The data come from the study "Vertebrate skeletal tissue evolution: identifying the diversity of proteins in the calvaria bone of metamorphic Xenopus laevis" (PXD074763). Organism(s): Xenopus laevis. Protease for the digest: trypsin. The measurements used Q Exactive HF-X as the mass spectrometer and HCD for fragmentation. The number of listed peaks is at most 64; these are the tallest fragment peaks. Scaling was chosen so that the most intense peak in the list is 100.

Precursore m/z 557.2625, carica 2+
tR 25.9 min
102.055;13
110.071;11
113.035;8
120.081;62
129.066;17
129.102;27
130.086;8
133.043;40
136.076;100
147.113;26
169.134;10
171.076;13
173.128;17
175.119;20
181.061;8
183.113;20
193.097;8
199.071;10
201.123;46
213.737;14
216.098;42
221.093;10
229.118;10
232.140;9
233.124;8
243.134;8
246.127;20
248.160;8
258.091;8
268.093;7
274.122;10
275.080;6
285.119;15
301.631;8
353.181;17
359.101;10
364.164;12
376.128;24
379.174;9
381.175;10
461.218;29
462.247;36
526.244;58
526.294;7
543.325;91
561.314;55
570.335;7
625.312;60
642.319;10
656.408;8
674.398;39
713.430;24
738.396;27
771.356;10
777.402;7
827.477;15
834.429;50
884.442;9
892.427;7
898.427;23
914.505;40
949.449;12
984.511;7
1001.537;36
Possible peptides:
1. TNC(+57.02)LVFM(+15.99)GR - firm
Matched intensity: 41%; Bond coverage: 7 of 8; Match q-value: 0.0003; Precursor neutral mass: 1112.510 Da; Residues whose order the peaks leave open: T1-N2
What each peak is:
y1 175.12
y2 232.14
y3 379.17
y4 526.24
y5 625.31
y6 738.40
y7 898.43
b2 216.10
b3 376.13
y4-64 462.25
y5-64 561.31
y6-64 674.40
y7-64 834.43
b2-17 199.07
b3-17 359.10
imm(F) 120.08
imm(C(cam)) 133.04
Likely co-fragmented peptide: ISSNGLPTGIR/2 at m/z 557.81, with b2 201.12, y5 543.33, y6 656.41, y7 713.43, y8 827.48, y9 914.51, y10 1001.54